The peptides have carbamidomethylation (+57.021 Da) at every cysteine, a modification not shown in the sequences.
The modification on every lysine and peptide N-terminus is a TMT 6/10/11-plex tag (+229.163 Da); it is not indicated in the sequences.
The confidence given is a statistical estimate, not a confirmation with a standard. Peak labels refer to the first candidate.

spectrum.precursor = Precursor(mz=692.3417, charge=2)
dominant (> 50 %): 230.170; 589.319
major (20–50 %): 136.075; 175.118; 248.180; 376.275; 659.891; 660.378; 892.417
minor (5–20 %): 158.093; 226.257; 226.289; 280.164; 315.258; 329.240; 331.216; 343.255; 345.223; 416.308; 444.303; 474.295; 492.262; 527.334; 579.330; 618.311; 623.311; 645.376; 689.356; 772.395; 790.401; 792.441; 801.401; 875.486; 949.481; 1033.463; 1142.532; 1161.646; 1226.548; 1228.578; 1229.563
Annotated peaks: 175.118 y1 | 892.417 y7 | 492.262 b2 | 949.481 b6 | 158.093 y1-NH3 | 230.170 whole tag
Sequence: FDLSQEMER
Probability correct: 90%
Molecular formula: C56[13C]4H95N14[15N]O20S
Theoretical neutral mass: 1382.6703 Da
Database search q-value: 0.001
Protein match: Ankyrin repeat domain-containing protein 13A (ANKRD13A, Q8IZ07)
Residues: 202-210
Species: Homo sapiens
Stretches of unproven order: F1-D2, L3-E6, M7-E8

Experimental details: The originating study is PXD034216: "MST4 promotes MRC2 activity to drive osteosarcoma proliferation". The sample material stems from Homo sapiens. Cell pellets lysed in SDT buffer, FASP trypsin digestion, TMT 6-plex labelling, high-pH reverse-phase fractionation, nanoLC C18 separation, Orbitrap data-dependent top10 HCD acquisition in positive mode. Recorded for this sample: strain: SaOS-2; material: osteosarcoma cells; tmt mix: MST4 overexpression and empty vector control, three replicates each. The sample was digested using trypsin. Fragmentation by HCD; spectra measured on Orbitrap Fusion.